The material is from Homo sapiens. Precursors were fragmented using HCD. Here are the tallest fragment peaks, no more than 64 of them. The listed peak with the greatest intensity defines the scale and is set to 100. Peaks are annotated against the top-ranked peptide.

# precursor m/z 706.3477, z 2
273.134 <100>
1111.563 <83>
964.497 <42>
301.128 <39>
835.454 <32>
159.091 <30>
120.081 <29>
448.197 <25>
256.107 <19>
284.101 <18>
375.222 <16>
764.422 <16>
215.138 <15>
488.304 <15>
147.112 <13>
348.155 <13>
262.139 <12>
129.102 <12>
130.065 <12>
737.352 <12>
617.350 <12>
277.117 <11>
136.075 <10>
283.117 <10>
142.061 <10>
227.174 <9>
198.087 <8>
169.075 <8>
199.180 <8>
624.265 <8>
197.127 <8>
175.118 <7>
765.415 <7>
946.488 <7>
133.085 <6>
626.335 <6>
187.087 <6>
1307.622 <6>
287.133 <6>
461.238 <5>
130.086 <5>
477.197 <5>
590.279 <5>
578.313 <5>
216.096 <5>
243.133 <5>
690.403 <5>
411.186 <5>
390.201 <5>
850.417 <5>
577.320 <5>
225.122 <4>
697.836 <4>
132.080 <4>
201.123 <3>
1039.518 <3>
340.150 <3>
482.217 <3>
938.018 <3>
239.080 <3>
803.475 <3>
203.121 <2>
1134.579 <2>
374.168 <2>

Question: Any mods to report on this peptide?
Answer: The answer is no.

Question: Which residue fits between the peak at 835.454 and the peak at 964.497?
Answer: Peak-to-peak difference 129.043; matches glutamate (E), residue mass 129.043.

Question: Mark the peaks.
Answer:
120.081,imm. F
129.102,y1-H2O
130.086,y1-NH3
147.112,y1
159.091,imm. W
199.180,internal IL-CO
215.138,internal EI-CO
225.122,internal EI-H2O
227.174,internal IL
243.133,internal EI
262.139,y2
273.134,a2
277.117,internal FE
283.117,b2-H2O
284.101,b2-NH3
301.128,b2
348.155,internal FEA
375.222,y3
390.201,internal FEI
448.197,b3
461.238,internal AFEI
477.197,internal EAFE
488.304,y4
617.350,y5
697.836,parent-NH3^2+
764.422,y6
835.454,y7
946.488,y8-H2O
964.497,y8
1111.563,y9

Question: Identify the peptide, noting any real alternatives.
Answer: NWFEAFEILDK (confident)

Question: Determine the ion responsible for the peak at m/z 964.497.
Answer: It is y8 at m/z 964.497: the last 8 residues (EAFEILDK), charge 1+.

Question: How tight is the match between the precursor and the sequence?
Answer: Calculated m/z 706.3483 implies an error of -0.8 ppm.

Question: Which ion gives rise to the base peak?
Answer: The peak at m/z 273.134 comes from a2, that is, the first 2 residues (NW), charge 1+, minus CO.